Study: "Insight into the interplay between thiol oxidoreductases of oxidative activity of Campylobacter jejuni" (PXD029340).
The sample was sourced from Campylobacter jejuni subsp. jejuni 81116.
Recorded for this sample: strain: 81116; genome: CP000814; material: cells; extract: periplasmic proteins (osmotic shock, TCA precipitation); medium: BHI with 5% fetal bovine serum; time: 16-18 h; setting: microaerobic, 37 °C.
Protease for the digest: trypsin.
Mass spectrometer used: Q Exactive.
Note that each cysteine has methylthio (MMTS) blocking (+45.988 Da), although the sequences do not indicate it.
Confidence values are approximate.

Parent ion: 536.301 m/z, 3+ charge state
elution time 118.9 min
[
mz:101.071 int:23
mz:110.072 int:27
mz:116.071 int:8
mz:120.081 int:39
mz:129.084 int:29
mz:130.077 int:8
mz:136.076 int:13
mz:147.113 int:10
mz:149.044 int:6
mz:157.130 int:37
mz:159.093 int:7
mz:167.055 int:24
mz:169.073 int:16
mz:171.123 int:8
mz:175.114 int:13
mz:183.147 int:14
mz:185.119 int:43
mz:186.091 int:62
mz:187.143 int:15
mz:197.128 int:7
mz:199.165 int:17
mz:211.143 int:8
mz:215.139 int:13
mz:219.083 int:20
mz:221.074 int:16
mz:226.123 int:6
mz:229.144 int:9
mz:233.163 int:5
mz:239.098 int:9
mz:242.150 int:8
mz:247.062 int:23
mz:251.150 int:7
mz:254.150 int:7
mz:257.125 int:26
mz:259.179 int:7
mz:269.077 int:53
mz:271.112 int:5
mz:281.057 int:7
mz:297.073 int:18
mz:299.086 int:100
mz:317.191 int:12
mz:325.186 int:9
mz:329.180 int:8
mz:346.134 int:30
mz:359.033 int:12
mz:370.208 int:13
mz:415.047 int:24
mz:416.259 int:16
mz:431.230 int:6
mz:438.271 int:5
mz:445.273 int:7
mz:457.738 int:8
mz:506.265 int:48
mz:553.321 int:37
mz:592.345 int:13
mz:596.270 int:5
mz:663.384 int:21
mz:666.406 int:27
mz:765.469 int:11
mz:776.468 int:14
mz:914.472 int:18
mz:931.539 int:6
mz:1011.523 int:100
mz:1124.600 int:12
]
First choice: IAGQLLPCVIHVAAR (confidence 0.99)
PTMs: only the fixed ones
Chemical formula: C71H123N21O17S2
Monoisotopic mass: 1605.8847 Da
Explained intensity: 32%
Neutral mass: 1605.881 Da
Order not shown by the fragments: I1-G3, A13-R15
Interpreted peaks: Q immonium = 101.071; H immonium = 110.072; b3 = 242.150; int AGQ = 257.125; y3 = 317.191; b4 = 370.208; y4 = 416.259; y8^2 = 457.738; y9^2 = 506.265; y5 = 553.321; int PCVIH = 596.270; y6 = 666.406; y7 = 765.469; y8 = 914.472; y9 = 1011.523; y10 = 1124.600